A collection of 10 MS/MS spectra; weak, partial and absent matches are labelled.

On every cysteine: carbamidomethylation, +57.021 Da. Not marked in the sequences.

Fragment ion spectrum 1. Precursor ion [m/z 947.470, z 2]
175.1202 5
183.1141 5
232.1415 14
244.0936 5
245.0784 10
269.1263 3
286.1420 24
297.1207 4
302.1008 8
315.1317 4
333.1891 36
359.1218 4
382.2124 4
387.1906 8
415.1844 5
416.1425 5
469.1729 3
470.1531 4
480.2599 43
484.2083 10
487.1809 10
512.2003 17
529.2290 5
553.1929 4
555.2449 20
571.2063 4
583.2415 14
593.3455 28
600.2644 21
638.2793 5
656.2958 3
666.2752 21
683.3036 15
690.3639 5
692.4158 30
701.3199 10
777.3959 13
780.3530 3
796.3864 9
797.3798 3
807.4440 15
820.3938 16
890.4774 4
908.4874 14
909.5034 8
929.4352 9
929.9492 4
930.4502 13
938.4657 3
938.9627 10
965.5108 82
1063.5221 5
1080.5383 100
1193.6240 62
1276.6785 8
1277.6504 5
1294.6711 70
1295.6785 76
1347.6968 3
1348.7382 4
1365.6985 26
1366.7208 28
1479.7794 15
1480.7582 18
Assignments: {"y1": 175.1202, "y2": 232.1415, "int EN": 244.0936, "int DE": 245.0784, "b3": 286.1420, "int ENA-H2O": 297.1207, "int GDE": 302.1008, "int ENA": 315.1317, "y3": 333.1891, "int DEN": 359.1218, "a4": 387.1906, "b4": 415.1844, "int GDEN": 416.1425, "y4": 480.2599, "b5-NH3": 512.2003, "b5": 529.2290, "b6-NH3": 583.2415, "y5": 593.3455, "b6": 600.2644, "b7-H2O": 683.3036, "y6": 692.4158, "b7": 701.3199, "b8-H2O": 796.3864, "b8-NH3": 797.3798, "y7": 807.4440, "y8-H2O": 890.4774, "y8": 908.4874, "b9": 929.4352, "prec-H2O++": 938.4657, "prec-NH3++": 938.9627, "y9": 965.5108, "y10-NH3": 1063.5221, "y10": 1080.5383, "y11": 1193.6240, "y12-NH3": 1277.6504, "y12": 1294.6711, "y12 M+1": 1295.6785, "y13-H2O": 1347.6968, "y13": 1365.6985}
Best match: IGDENATLDGTDVLFTGR (prob. 99%)
Elemental formula: C80H128N22O31
Intensity explained: 78%
Taxon: Homo sapiens
Residues whose order the peaks leave open: I1-D3

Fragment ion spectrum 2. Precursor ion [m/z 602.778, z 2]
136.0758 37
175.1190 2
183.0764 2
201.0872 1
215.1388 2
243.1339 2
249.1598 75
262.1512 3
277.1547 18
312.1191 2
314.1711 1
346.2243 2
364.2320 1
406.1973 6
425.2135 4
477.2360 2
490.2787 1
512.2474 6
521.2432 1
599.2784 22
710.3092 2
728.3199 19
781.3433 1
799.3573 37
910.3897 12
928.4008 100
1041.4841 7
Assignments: {"Imm-Y": 136.0758, "y1": 175.1190, "int EA-H2O": 183.0764, "int EA": 201.0872, "int IE-CO": 215.1388, "int IE": 243.1339, "a2": 249.1598, "y2": 262.1512, "b2": 277.1547, "int IEA": 314.1711, "b3": 406.1973, "y3": 425.2135, "b4": 477.2360, "y4": 512.2474, "y9++": 521.2432, "y5": 599.2784, "y6-H2O": 710.3092, "y6": 728.3199, "y7-H2O": 781.3433, "y7": 799.3573, "y8-H2O": 910.3897, "y8": 928.4008, "y9": 1041.4841}
Best match: YIEAESSYSR (prob. 99%)
Elemental formula: C52H77N13O20
Intensity explained: 98%
Taxon: Homo sapiens
Residues whose order the peaks leave open: none

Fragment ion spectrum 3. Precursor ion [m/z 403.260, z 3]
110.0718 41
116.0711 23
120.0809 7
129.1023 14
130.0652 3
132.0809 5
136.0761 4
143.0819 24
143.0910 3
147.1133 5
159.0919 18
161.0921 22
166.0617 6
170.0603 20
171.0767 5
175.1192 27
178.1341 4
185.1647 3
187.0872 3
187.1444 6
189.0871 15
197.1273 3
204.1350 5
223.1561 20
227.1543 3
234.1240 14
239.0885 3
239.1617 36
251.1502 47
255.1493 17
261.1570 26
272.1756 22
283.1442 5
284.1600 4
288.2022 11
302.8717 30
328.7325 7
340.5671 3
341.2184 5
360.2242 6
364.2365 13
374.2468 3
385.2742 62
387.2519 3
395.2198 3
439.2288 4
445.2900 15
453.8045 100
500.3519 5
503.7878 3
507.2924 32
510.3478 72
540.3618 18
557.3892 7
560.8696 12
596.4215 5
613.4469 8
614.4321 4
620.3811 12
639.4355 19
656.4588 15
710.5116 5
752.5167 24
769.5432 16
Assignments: {"Imm-H": 110.0718, "a2": 161.0921, "b2-H2O": 171.0767, "y1": 175.1192, "b2": 189.0871, "int LH-CO": 223.1561, "int LH": 251.1502, "b3-H2O": 284.1600, "y2": 288.2022, "y7+++": 302.8717, "y5++": 328.7325, "y8+++": 340.5671, "int LHL": 364.2365, "y9+++": 374.2468, "y6++": 385.2742, "b4": 439.2288, "y7-NH3++": 445.2900, "y7++": 453.8045, "y8++": 510.3478, "y4-NH3": 540.3618, "y4": 557.3892, "y9++": 560.8696, "y5-NH3": 639.4355, "y5": 656.4588, "y6-NH3": 752.5167, "y6": 769.5432}
Best match: STLHLVLRLR (prob. 99%)
Elemental formula: C54H98N18O13
Intensity explained: 62%
Residues whose order the peaks leave open: L7-R8

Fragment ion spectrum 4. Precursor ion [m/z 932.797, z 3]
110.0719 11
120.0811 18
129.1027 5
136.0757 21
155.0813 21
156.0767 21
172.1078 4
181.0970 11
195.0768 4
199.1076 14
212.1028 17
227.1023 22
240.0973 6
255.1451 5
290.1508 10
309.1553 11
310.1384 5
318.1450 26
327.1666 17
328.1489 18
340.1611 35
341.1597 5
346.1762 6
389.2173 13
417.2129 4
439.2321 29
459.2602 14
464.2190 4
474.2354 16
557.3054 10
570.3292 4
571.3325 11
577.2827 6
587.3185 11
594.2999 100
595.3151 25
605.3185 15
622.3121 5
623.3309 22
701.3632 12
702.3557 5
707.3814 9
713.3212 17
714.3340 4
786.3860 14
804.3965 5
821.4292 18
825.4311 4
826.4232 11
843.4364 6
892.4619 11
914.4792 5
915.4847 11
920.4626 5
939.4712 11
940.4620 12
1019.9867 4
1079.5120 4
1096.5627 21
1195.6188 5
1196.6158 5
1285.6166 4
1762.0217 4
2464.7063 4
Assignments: {"Imm-H": 110.0719, "Imm-F": 120.0811, "Imm-Y": 136.0757, "int PG": 155.0813, "y1": 156.0767, "int PT-H2O": 181.0970, "int PT": 199.1076, "int NP": 212.1028, "int PE": 227.1023, "b2-NH3": 240.0973, "y2": 255.1451, "int QPT-H2O": 309.1553, "int PET-H2O": 310.1384, "int PGY": 318.1450, "int QPT": 327.1666, "int PET": 328.1489, "int PNQ": 340.1611, "int QFI": 389.2173, "int PGYV": 417.2129, "int NLPN": 439.2321, "int PTQF": 474.2354, "int PTQFI": 587.3185, "y5": 594.2999, "int PTQFIN": 701.3632, "y6": 707.3814, "b6-NH3": 713.3212, "y7-NH3": 804.3965, "y7": 821.4292, "b7-H2O": 825.4311, "b7": 843.4364, "y8": 892.4619, "y17++": 920.4626, "b8-H2O": 939.4712, "b8-NH3": 940.4620, "y10-NH3": 1079.5120, "y10": 1096.5627, "y11": 1195.6188, "y11 M+1": 1196.6158}
Best match: QQPTQFINPETPGYVGFANLPNQVH (prob. 90%)
Elemental formula: C127H186N34O38
Intensity explained: 73%
Taxon: Homo sapiens
Residues whose order the peaks leave open: Q1-I7, P9-Y14, G16-F17, P21-Q23

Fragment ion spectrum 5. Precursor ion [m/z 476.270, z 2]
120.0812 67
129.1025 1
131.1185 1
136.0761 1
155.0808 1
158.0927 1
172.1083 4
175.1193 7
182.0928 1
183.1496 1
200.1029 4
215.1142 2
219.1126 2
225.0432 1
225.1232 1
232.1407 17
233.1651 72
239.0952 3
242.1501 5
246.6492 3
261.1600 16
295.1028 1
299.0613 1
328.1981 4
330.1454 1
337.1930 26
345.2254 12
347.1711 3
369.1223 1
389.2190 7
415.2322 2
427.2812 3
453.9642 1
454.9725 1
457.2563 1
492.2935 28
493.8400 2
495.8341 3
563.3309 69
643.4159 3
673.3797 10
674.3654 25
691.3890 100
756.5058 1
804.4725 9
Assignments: {"Imm-F": 120.0812, "y1-NH3": 158.0927, "int QA-CO": 172.1083, "y1": 175.1193, "int QA": 200.1029, "y2-NH3": 215.1142, "int AF": 219.1126, "y2": 232.1407, "a2": 233.1651, "int LQ": 242.1501, "y4++": 246.6492, "b2": 261.1600, "y3-NH3": 328.1981, "y3": 345.2254, "int QAF": 347.1711, "b3": 389.2190, "y4": 492.2935, "y5": 563.3309, "y6-NH3": 674.3654, "y6": 691.3890, "y7": 804.4725}
Best match: FLQAFLGR (prob. 90%)
Elemental formula: C46H70N12O10
Intensity explained: 87%
Taxon: Homo sapiens
Residues whose order the peaks leave open: none

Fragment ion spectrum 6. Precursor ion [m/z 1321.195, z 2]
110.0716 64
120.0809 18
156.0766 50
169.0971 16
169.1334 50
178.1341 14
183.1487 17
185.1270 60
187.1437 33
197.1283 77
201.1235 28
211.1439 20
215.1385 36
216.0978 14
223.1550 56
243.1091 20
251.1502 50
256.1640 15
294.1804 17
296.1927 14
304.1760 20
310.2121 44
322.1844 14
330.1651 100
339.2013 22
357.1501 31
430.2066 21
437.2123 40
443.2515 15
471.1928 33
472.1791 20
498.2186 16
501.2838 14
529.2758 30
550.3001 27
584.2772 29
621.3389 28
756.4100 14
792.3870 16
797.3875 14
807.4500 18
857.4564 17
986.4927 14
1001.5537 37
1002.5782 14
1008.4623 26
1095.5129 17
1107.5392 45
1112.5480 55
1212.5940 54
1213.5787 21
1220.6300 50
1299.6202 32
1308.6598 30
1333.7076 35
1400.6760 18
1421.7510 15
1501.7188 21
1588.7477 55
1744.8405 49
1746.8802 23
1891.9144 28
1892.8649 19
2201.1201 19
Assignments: {"Imm-H": 110.0716, "Imm-F": 120.0809, "y1": 156.0766, "int PA": 169.0971, "int PV-CO": 169.1334, "int LP-CO": 183.1487, "int IA": 185.1270, "int PV": 197.1283, "int LP": 211.1439, "a2": 223.1550, "y2": 243.1091, "b2": 251.1502, "int PVP": 294.1804, "b3-H2O": 304.1760, "int LPV": 310.2121, "b3": 322.1844, "y4": 357.1501, "int PAFN": 430.2066, "b4": 437.2123, "y5": 471.1928, "int PAFNV": 529.2758, "b5": 550.3001, "y6": 584.2772, "b6": 621.3389, "b15-H2O++": 756.4100, "b8": 792.3870, "y8": 797.3875, "b10": 1008.4623, "y11-NH3": 1095.5129, "b11": 1107.5392, "y11": 1112.5480, "b12": 1220.6300, "y13": 1308.6598, "b13": 1333.7076, "y14": 1421.7510}
Best match: HIADLAGNSEVILPVPAFNVINGGSH (prob. 99%)
Elemental formula: C118H185N33O36
Intensity explained: 60%
Taxon: Homo sapiens
Residues whose order the peaks leave open: H1-I2, G7-N8, S9-E10, P14-V15, P16-F18, N19-V20

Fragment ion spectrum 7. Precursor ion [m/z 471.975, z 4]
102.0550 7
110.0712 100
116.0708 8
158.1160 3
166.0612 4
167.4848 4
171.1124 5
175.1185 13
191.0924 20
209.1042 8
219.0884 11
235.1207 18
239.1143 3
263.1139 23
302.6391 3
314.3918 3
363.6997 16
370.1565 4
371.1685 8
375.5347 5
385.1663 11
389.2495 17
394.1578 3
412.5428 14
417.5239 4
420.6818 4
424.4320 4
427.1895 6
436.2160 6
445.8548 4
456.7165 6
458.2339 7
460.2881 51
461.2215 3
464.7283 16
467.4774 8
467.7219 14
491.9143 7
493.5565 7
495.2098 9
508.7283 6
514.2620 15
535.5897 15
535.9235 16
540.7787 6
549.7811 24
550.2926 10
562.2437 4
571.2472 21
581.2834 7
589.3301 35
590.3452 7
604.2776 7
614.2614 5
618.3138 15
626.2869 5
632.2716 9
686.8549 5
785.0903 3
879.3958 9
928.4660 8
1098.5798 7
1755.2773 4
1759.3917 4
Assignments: {"Imm-E": 102.0550, "Imm-H": 110.0712, "a1": 116.0708, "int AV": 171.1124, "y1": 175.1185, "int HA": 209.1042, "int TH": 239.1143, "b6+++": 263.1139, "y6++": 363.6997, "int HMT": 370.1565, "b6-H2O++": 385.1663, "y3": 389.2495, "b3-H2O": 394.1578, "y11+++": 412.5428, "b7-H2O++": 420.6818, "y12+++": 458.2339, "y4": 460.2881, "y8++": 464.7283, "prec-H2O++++": 467.4774, "prec-NH3++++": 467.7219, "y13+++": 491.9143, "b4-H2O": 495.2098, "y9++": 514.2620, "y14+++": 535.5897, "y14+++ M+1": 535.9235, "y10-H2O++": 540.7787, "y10++": 549.7811, "b10-H2O++": 571.2472, "y15+++": 581.2834, "y5": 589.3301, "y11++": 618.3138, "b5-H2O": 632.2716, "y8": 928.4660}
Best match: [Acetyl]-THMTHHAVSDHEATLR (prob. 99%)
Elemental formula: C78H121N27O26S
Intensity explained: 73%
Residues whose order the peaks leave open: S9-D10, T14-L15

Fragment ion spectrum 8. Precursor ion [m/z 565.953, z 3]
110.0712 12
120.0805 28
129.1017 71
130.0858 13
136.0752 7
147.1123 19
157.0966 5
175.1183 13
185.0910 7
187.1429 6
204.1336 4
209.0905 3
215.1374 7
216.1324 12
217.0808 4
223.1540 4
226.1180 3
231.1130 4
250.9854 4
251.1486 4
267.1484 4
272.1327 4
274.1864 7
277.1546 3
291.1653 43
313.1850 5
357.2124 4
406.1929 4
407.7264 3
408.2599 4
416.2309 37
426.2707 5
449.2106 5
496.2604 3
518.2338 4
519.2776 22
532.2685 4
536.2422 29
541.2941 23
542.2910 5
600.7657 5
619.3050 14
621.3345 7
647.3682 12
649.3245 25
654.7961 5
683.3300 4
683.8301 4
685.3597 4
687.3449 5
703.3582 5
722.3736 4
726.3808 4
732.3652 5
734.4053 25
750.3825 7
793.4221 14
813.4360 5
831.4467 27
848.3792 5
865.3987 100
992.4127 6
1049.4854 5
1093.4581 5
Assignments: {"y1-H2O": 129.1017, "y1-NH3": 130.0858, "Imm-Y": 136.0752, "y1": 147.1123, "int PS-CO": 157.0966, "int PS": 185.0910, "int LT-CO": 187.1429, "y2": 204.1336, "int LT": 215.1374, "int SK": 216.1324, "int ES": 217.0808, "y3": 291.1653, "int PSK": 313.1850, "int KLD": 357.2124, "y4": 406.1929, "y8-NH3++": 407.7264, "y8++": 416.2309, "int PSKL": 426.2707, "b3": 449.2106, "b4-H2O": 518.2338, "y5": 519.2776, "b4": 536.2422, "int PSKLD": 541.2941, "a5": 621.3345, "y6": 647.3682, "b5": 649.3245, "b12++": 703.3582, "b6-H2O": 732.3652, "y7": 734.4053, "b6": 750.3825, "y8-H2O": 813.4360, "y8": 831.4467, "b7-NH3": 848.3792, "b7": 865.3987, "b9": 1049.4854}
Best match: RYESLTDPSKLDSGK (prob. 99%)
Elemental formula: C72H118N20O27
Intensity explained: 76%
Residues whose order the peaks leave open: R1-E3

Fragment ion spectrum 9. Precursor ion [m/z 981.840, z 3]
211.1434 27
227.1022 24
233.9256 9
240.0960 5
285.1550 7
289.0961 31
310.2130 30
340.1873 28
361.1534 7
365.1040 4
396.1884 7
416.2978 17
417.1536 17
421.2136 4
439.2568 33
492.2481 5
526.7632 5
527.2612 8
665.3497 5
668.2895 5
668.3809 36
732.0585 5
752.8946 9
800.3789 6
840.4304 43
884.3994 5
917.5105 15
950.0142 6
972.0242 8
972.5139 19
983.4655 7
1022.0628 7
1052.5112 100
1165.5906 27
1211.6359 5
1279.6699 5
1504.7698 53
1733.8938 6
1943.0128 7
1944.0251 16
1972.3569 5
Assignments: {"int PI": 211.1434, "int EP": 227.1022, "int NGI": 285.1550, "int CQ": 289.0961, "int IVP": 310.2130, "int PEI": 340.1873, "b3": 361.1534, "y3": 416.2978, "int CQQ": 417.1536, "int PIVE": 439.2568, "y9++": 526.7632, "y9++ M+1": 527.2612, "int PIVEPE": 665.3497, "y5": 668.3809, "y13++": 752.8946, "y7": 840.4304, "b8-NH3": 884.3994, "y17++": 972.0242, "b9-NH3": 983.4655, "y9": 1052.5112, "y10": 1165.5906, "y13": 1504.7698, "y17": 1943.0128, "y17 M+1": 1944.0251}
Best match: SICQQNGIVPIVEPEILPDGDHDLKR with an M+1 precursor (prob. 85%)
Elemental formula: C127H208N36O42S
Intensity explained: 82%
Residues whose order the peaks leave open: S1-C3, Q4-V9, P10-E13, P14-I16, P18-D19, G20-D21, H22-D23, L24-R26

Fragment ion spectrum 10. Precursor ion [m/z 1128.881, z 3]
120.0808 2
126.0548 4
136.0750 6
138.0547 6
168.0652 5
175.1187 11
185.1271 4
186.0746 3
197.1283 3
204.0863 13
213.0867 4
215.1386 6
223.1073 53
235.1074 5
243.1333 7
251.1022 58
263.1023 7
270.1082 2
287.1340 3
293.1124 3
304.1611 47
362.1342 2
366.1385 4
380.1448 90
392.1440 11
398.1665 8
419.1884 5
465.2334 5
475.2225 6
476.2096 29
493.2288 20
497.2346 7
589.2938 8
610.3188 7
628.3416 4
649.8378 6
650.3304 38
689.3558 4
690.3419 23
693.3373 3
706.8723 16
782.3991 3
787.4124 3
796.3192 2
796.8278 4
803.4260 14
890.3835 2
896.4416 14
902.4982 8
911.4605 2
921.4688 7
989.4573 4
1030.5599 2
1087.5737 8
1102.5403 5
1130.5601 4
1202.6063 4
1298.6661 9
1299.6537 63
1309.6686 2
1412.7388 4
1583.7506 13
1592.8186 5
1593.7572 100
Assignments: {"Imm-Y": 136.0750, "y1": 175.1187, "y2-NH3": 287.1340, "y2": 304.1611, "y4": 475.2225, "y12++": 649.8378, "y6": 689.3558, "y22-H2O++": 1202.6063, "y12": 1298.6661}
Best match: EQEM[Oxidation]ATVASSSSLEKSYELPDGQVITIGNER (prob. 50%)

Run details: The biological source of the sample is Homo sapiens. These are HCD spectra.